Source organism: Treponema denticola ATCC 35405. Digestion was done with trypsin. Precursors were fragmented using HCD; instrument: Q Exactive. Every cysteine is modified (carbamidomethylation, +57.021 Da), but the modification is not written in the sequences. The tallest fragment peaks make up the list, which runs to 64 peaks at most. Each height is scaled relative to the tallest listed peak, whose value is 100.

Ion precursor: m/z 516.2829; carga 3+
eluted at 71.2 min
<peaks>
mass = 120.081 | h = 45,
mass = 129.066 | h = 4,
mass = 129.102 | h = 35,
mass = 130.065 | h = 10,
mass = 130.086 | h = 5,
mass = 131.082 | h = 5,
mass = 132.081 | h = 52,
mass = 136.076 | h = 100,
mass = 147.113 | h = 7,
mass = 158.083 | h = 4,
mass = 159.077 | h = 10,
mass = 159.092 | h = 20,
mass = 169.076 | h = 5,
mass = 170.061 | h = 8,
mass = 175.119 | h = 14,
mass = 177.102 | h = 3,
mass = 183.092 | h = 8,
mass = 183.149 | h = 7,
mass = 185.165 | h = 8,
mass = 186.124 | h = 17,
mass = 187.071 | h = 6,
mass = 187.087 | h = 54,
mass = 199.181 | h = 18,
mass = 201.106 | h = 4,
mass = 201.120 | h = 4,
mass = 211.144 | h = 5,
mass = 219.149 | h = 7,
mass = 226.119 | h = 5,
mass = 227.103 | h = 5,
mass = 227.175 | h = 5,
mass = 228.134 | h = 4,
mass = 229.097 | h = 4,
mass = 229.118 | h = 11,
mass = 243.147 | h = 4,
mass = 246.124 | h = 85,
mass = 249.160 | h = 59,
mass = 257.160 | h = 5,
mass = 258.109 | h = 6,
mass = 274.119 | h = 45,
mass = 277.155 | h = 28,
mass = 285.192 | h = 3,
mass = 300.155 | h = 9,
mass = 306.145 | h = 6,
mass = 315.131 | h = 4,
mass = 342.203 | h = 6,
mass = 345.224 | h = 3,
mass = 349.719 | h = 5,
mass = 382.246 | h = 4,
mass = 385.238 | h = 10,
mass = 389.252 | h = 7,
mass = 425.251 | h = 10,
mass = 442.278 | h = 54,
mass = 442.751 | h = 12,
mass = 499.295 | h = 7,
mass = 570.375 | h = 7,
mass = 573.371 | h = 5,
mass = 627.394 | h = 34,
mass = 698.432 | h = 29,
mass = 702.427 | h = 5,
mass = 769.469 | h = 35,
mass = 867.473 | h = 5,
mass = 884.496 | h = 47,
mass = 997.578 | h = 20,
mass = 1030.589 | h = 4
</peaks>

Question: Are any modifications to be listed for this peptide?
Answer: Modifications to report: none.

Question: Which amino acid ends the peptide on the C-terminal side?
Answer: Arginine (R).

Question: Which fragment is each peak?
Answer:
  129.07 int(AG)
  136.08 imm. Y
  159.09 imm. W
  175.12 y1
  183.15 int(PL-CO)
  186.12 int(GK)
  187.07 int(DA)
  199.18 int(LI-CO)
  211.14 int(PL)
  227.18 int(LI)
  229.12 int(ID)
  246.12 a2
  249.16 int(YL-CO)
  257.16 int(AGK)
  258.11 int(DAA)
  274.12 b2
  277.16 int(YL)
  300.16 int(IDA)
  315.13 int(DAAG)
  342.20 int(LID)
  345.22 y3
  349.72 y7²⁺
  385.24 y8²⁺
  425.25 y4-NH3
  442.28 y4
  442.75 y9²⁺
  499.30 y10²⁺
  570.38 y5
  627.39 y6
  698.43 y7
  769.47 y8
  867.47 y9-NH3
  884.50 y9
  997.58 y10

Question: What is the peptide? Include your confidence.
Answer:
1. SWYLIDAAGKPLGR - 99%
Probable second peptide in the scan: TGFVINTLEAINKK (3+, m/z 516.63): y1 147.11, b2 159.08, b3 306.15, y3 389.25, y5 573.37, y9 1030.59